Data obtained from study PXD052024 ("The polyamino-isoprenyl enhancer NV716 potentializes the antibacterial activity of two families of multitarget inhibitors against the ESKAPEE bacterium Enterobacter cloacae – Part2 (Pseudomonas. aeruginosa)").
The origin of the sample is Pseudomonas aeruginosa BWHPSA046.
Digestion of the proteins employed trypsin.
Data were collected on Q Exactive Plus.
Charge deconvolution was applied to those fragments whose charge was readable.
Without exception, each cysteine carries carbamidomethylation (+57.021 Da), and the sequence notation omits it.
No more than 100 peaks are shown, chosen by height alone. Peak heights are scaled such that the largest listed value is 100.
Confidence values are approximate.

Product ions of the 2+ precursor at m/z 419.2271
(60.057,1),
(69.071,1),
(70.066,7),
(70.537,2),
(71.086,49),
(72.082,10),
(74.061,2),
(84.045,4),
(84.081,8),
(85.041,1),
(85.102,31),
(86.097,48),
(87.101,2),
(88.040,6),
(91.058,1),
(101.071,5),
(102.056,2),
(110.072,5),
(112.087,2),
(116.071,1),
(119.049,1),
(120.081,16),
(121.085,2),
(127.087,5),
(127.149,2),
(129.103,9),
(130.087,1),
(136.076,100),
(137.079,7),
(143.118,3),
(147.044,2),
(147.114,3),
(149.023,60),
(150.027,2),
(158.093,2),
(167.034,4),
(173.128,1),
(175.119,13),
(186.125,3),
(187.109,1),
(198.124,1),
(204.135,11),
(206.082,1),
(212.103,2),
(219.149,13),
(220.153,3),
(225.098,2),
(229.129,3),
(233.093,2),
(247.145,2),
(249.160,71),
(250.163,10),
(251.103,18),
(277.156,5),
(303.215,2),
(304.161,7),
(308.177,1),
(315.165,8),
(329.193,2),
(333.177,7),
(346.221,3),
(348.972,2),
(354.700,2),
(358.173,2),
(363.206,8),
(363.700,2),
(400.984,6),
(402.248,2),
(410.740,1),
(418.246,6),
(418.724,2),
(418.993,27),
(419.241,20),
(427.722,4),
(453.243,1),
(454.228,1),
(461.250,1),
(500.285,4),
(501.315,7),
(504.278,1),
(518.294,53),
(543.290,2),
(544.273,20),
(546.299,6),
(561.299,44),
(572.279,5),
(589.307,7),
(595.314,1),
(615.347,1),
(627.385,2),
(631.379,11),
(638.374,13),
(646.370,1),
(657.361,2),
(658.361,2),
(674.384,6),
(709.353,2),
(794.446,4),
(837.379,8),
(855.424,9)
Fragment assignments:
84.045	immonium E-H2O
84.081	immonium K-NH3
86.097	immonium L/I
87.101	immonium L/I M+1
102.056	immonium E
129.103	y1-H2O
130.087	y1-NH3
136.076	immonium Y
137.079	immonium Y M+1
147.114	y1
186.125	y2-H2O
187.109	y2-NH3
204.135	y2
229.129	GK(+43.01) internal
249.160	a2
250.163	a2 M+1
277.156	b2
315.165	y3-H2O
333.177	y3
358.173	GK(+43.01)E internal
504.278	y4
543.290	y5-H2O
544.273	y5-NH3
561.299	y5
657.361	y6-NH3
674.384	y6
Best candidate: YIGK(+43.01)EGK
P(correct): 0.90
Modified residues: carbamylation on K4
Theoretical neutral mass: 836.4392 Da
Error: +0.5 ppm
Source protein: Dihydrolipoyl dehydrogenase (lpdG, Q9I3D1)
Protein's organism: Pseudomonas aeruginosa
Precursor neutral mass: 836.440 Da
Order not shown by the fragments: none